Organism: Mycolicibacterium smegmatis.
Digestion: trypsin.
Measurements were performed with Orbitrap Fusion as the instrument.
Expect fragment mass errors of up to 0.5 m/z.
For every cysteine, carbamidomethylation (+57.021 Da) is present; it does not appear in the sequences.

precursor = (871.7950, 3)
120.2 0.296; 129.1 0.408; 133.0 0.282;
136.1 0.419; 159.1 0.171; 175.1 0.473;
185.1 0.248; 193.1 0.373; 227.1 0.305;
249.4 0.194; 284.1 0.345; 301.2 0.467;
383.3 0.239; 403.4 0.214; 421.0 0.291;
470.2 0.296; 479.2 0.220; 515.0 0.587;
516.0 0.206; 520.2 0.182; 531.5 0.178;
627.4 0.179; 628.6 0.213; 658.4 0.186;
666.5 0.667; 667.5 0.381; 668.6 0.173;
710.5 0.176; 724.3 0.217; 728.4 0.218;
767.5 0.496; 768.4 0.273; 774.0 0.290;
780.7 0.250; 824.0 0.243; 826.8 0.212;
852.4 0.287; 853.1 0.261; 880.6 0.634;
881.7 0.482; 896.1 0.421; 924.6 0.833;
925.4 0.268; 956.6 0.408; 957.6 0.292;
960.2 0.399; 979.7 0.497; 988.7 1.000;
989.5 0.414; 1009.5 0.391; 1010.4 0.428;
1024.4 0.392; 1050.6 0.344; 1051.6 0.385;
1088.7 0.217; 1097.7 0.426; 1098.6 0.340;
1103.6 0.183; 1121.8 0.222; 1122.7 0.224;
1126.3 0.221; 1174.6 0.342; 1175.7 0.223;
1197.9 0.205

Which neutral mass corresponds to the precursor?
From (m/z − 1.00728) × 3 we get 2612.363 Da.

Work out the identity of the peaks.
383.3 y(3)+, 470.2 y(4)+, 666.5 y(6)+, 767.5 y(7)+, 880.6 y(8)+, 979.7 y(9)+, 1050.6 y(10)+, 1121.8 y(11)+, 193.1 b(5)++, 627.4 b(7)+, 728.4 b(8)+, 956.6 b(10)+, 1103.6 b(11)+, 1174.6 b(12)+, 710.5 b(8)-H2O+, 129.1 y(1)-H2O+ or b(3)++, 120.2 imm. F, 667.5 y(6)+ isotope, 768.4 y(7)+ isotope, 957.6 b(10)+ isotope, 1175.7 b(12)+ isotope

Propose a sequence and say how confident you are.
KAGAGEITEVFACGTAAVITPVSHVK
Confidence in the match: 99%

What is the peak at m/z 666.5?
m/z 666.5 = y(6)+; the last 6 residues (PVSHVK), charge 1+.

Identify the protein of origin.
Branched-chain-amino-acid aminotransferase (ilvE, A0R066), residues 300 to 325.

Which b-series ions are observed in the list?
b5, b7, b8, b10, b11 and b12.

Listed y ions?
y3, y4, y6, y7, y8, y9, y10 and y11.